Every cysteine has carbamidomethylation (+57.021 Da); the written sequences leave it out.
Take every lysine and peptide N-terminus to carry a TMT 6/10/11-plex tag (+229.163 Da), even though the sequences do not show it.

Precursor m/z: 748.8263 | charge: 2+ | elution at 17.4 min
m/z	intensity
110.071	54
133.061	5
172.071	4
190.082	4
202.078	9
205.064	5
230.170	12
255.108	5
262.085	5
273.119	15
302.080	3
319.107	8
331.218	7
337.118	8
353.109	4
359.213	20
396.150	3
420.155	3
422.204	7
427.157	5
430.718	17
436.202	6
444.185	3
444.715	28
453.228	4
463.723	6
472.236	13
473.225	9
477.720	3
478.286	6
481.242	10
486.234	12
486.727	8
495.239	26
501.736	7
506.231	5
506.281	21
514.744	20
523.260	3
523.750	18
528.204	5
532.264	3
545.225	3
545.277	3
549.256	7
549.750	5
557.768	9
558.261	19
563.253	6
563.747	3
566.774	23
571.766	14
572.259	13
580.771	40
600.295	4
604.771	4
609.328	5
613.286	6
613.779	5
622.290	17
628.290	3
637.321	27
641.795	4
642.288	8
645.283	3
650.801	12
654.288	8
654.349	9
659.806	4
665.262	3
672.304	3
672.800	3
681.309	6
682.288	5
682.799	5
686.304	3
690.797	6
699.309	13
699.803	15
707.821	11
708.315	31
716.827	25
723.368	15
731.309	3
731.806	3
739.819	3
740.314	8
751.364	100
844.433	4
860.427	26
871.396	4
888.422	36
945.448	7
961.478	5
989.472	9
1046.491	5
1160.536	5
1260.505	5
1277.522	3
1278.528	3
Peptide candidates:
1) EFMNHTGNM(ox)GN, near certain
Theoretical neutral mass: 1495.6387 Da
Mass error: -0.4 ppm
Cleavages seen: 10 of 10
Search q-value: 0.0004
Termini: one end was not made by the enzyme
Assigned peaks: 110.071 (immonium H) | 133.061 (y1) | 172.071 (y2-H2O) | 190.082 (y2) | 205.064 (int. M(ox)G) | 230.170 (whole tag) | 262.085 (int. NM(ox)) | 273.119 (y3-CH4SO) | 319.107 (y3-H2O) | 331.218 (a1) | 337.118 (y3) | 359.213 (b1) | 420.155 (int. TGNM(ox)) | 436.202 (b5-NH3++) | 444.185 (y5-CH4SO) | 444.715 (b5++) | 478.286 (a2) | 486.234 (b6-H2O++) | 486.727 (b6-NH3++) | 495.239 (b6++) | 506.281 (b2) | 514.744 (b7-H2O++) | 523.750 (b7++) | 571.766 (b8-H2O++) | 572.259 (b8-NH3++) | 580.771 (b8++) | 609.328 (a3) | 637.321 (b3) | 645.283 (b9-H2O++) | 654.288 (b9++) | 682.288 (y7-CH4SO) | 682.799 (b10++) | 716.827 (p-CH4SO++) | 723.368 (a4) | 739.819 (p-H2O++) | 740.314 (p-NH3++) | 751.364 (b4) | 860.427 (a5) | 871.396 (b5-NH3) | 888.422 (b5) | 961.478 (a6) | 989.472 (b6) | 1046.491 (b7) | 1160.536 (b8)

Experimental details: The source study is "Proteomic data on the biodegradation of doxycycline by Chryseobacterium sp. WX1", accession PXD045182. Organism of origin: Chryseobacterium sp. P567. Conditions of this sample: strain: WX1; material: cells; time: 24 h; medium: doxycycline degradation medium. The enzyme used for digestion was trypsin. The instrument in this experiment was Orbitrap Exploris 480; ions were fragmented by HCD.